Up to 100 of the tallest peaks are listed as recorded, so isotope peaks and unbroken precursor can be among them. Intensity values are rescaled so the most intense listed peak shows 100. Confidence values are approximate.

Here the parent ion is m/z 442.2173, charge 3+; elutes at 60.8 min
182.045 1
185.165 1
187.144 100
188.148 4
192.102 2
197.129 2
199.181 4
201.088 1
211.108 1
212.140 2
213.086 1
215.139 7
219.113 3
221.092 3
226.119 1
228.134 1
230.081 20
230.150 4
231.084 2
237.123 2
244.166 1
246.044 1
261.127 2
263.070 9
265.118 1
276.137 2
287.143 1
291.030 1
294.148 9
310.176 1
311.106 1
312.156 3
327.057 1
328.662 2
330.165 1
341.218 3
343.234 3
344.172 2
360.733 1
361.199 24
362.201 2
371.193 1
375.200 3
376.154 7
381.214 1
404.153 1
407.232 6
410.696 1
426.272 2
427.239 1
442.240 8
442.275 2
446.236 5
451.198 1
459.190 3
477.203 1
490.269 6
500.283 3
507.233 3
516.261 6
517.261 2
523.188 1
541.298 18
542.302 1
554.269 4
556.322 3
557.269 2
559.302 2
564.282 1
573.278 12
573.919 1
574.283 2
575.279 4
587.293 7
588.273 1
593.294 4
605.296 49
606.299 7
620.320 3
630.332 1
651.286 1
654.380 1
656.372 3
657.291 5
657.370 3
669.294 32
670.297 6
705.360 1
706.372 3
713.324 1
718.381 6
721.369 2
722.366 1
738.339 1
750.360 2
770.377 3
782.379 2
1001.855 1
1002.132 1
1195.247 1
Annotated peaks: 294.148 -> b5^2 | 587.293 -> b5 | 516.261 -> b4 | 446.236 -> y4 | 575.279 -> y5 | 375.200 -> y3 | 750.360 -> b6 | 559.302 -> a5 | 557.269 -> y5-H2O | 517.261 -> b4 isotope | 722.366 -> a6 | 738.339 -> y6
Rank 1: RVMEAYEAAER, probability 0.90
PTMs: none | Molecular formula: C55H89N17O19S | Monoisotopic mass: 1323.6241 Da | Mass error: +4.5 ppm | Intensity explained: 9% | Backbone bonds with an ion: 5 of 10 | Observed mass: 1323.630 Da
Apparently also in the isolation window: TIDM(ox)LM(ox)K, charge 2, m/z 442.22; its peaks: 215.139 -> b2 | 330.165 -> b3 | 407.232 -> y3 | 477.203 -> b4 | 554.269 -> y4 | 669.294 -> y5 | 782.379 -> y6

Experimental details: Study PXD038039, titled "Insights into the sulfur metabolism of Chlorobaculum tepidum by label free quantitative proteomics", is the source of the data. The sample was prepared from Chlorobaculum tepidum TLS. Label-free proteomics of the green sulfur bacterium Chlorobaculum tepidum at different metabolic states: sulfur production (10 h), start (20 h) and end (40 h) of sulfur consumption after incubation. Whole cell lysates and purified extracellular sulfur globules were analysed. Recorded for this sample: material: whole cell lysate; time: 40 hours post incubation. Enzymatic digestion was performed using trypsin. Fragmented by HCD.